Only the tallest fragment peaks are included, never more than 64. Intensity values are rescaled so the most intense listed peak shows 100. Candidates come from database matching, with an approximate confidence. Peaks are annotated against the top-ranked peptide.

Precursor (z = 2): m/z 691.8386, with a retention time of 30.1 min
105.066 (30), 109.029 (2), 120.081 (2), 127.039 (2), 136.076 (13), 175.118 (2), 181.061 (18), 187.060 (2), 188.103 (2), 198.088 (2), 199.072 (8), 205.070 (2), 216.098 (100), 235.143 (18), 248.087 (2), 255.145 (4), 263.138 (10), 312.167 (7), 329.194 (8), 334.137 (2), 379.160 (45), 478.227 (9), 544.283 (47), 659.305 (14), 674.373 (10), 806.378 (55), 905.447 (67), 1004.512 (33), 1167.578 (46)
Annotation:
120.081,imm(F)
136.076,imm(Y)
175.118,y1
188.103,a2
198.088,b2-18
199.072,b2-17
216.098,b2
235.143,internal YV-28
255.145,y2-17
263.138,internal YV
312.167,y3-17
329.194,y3
379.160,b3
478.227,b4
544.283,y5
659.305,y6
806.378,y7
905.447,y8
1004.512,y9
1167.578,y10
Sequence: SQYVVFDSQGPR (99%)
Molecular formula: C61H91N17O20; Error: +0.0 ppm; Bond coverage: 8 of 11; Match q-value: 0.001; Protein: Aspergillopepsin-1 (pepA, P41748); Measured neutral mass: 1381.663 Da; Residues whose order the peaks leave open: S1-Q2, S8-Q9, G10-P11

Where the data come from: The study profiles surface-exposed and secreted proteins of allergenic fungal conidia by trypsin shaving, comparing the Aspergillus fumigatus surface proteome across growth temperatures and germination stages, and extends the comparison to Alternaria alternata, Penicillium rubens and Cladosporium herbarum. Protease for the digest: trypsin. Mass spectrometer used: Q Exactive.